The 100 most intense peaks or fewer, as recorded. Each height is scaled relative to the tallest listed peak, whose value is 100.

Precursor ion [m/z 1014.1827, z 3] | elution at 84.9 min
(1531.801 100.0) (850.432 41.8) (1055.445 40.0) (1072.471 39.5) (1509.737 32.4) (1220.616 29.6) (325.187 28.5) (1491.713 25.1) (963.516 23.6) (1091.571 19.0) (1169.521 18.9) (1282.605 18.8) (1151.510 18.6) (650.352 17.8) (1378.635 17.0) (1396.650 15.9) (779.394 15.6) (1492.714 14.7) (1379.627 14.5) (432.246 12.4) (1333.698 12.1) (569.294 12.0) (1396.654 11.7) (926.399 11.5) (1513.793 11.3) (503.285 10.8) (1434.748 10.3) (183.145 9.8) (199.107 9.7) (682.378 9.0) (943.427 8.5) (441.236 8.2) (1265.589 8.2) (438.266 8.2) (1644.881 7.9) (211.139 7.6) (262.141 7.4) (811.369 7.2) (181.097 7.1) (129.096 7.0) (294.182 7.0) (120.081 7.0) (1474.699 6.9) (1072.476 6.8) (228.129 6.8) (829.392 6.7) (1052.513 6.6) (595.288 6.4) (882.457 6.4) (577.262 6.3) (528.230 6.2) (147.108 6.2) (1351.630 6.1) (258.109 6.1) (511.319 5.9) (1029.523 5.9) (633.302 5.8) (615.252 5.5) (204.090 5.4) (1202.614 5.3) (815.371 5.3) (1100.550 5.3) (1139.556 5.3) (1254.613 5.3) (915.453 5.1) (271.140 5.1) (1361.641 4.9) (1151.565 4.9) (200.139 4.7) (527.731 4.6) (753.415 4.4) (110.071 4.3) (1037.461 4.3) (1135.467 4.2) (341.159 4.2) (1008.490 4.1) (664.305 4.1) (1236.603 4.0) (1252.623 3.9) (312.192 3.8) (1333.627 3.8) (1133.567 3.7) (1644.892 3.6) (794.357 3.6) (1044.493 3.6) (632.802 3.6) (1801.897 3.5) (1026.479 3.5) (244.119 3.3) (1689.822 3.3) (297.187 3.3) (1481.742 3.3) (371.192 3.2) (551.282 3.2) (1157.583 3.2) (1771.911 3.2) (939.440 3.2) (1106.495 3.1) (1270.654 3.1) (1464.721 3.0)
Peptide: QETVHSFNEPLNLPTLEQIAEFAGLDK (confidence 0.99)
Formula: C136H210N34O45
Error: +2.4 ppm
Intensity explained: 75%
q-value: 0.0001
Stretches of unproven order: Q1-E2, T3-H5, S6-F7, G24-L25, D26-K27
What each peak is:
m/z 262.141: y2+
m/z 432.246: y4+
m/z 503.285: y5+
m/z 650.352: y6+
m/z 779.394: y7+
m/z 850.432: y8+
m/z 963.516: y9+
m/z 1091.571: y10+
m/z 1220.616: y11+
m/z 1333.698: y12+
m/z 1434.748: y13+
m/z 1531.801: y14+
m/z 1644.881: y15+
m/z 258.109: b2+
m/z 595.288: b5+
m/z 829.392: b7+
m/z 943.427: b8+
m/z 1072.471: b9+
m/z 1169.521: b10+
m/z 1282.605: b11+
m/z 1396.650: b12+
m/z 1509.737: b13+
m/z 1202.614: y11-H2O+
m/z 1513.793: y14-H2O+
m/z 664.305: b6-H2O+
m/z 811.369: b7-H2O+
m/z 926.399: b8-NH3+
m/z 1055.445: b9-NH3+
m/z 527.731: b9-H2O++
m/z 528.230: b9-NH3++
m/z 1151.510: b10-H2O+
m/z 1265.589: b11-NH3+
m/z 632.802: b11-H2O++
m/z 1378.635: b12-H2O+
m/z 1491.713: b13-H2O+
m/z 1689.822: b15-H2O+
m/z 1254.613: a11+
m/z 1481.742: a13+
m/z 181.097: PT-H2O internal
m/z 199.107: PT internal
m/z 294.182: LPT-H2O internal
m/z 312.192: LPT internal
m/z 325.187: PLN internal
m/z 371.192: LEQ internal
m/z 441.236: PTLE internal
m/z 569.294: PTLEQ internal
m/z 682.378: PTLEQI internal
m/z 110.071: imm H
m/z 120.081: imm F
m/z 1379.627: b12-H2O+ 13C
m/z 1492.714: b13-H2O+ 13C

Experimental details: Protein cleavage by trypsin.